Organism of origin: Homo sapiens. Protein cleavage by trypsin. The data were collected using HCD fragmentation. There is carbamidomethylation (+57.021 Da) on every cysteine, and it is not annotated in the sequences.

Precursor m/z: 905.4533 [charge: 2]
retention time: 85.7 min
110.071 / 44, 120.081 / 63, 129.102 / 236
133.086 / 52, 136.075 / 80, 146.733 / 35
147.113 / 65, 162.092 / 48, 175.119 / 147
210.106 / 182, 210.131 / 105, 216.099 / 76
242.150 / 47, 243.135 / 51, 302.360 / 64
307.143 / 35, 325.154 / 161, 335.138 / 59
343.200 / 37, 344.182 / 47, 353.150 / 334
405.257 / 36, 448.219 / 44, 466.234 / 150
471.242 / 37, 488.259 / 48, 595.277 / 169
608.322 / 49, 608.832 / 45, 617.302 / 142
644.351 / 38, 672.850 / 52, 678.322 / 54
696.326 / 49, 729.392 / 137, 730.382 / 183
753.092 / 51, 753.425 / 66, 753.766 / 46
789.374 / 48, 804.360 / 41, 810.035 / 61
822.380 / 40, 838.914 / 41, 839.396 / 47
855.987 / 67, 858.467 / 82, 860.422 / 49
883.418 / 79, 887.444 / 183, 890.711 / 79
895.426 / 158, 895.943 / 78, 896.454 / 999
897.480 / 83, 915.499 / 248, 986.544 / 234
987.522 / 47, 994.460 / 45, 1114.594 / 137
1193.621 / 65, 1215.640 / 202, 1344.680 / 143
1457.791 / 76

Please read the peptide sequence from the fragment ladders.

The precursor m/z of 905.4533 at charge 2+ translates to a neutral mass of 1808.892 Da.

With water plus a proton (19.018) as the starting point, the y ladder from the C-terminus reads:
y1 175.119: +156.101 = R
y? 488.259: +313.140 = an open gap
y? 617.302: +129.043 = E
y? 730.382: +113.080 = L/I
y? 858.467: +128.085 = K
y? 915.499: +57.032 = G
y? 986.544: +71.045 = A
y? 1114.594: +128.050 = Q
y? 1215.640: +101.046 = T
y? 1344.680: +129.040 = E
What remains between the final y ion and the whole peptide (MH+)? 465.22 = an open gap

From the N-terminus, the b series, with one proton (1.007) as its origin:
b? 353.150: +352.143 = an open gap
b? 466.234: +113.084 = L/I
b? 595.277: +129.043 = E
b? 696.326: +101.049 = T
b? 895.426: +199.100 = a gap that could be A + Q
b? 1193.621: +298.195 = an open gap

Sequence with mass gaps: <gap 352.143>LETQAGKLE<gap 313.140>R. I and L are not distinguished.

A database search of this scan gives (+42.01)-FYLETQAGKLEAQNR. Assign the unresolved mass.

- (+42.01)-FY: calculated 352.142, observed 352.143
- AQN: calculated 313.139, observed 313.140
Calculated mass 1808.906 Da; observed 1808.892 Da.

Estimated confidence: fairly confident, 90%
Marked peaks:
120.081	immonium F
136.075	immonium Y
162.092	a1
175.119	y1
243.135	int LE
325.154	a2
335.138	b2-H2O
344.182	int LET
353.150	b2
448.219	b3-H2O
466.234	b3
488.259	y4
595.277	b4
608.322	y11(2+)
617.302	y5
672.850	y12(2+)
678.322	b5-H2O
696.326	b5
729.392	y13(2+)
730.382	y6
858.467	y7
895.426	b7
896.454	prec-H2O(2+)
897.480	y8-H2O
915.499	y8
986.544	y9
1114.594	y10
1193.621	b10
1215.640	y11
1344.680	y12
1457.791	y13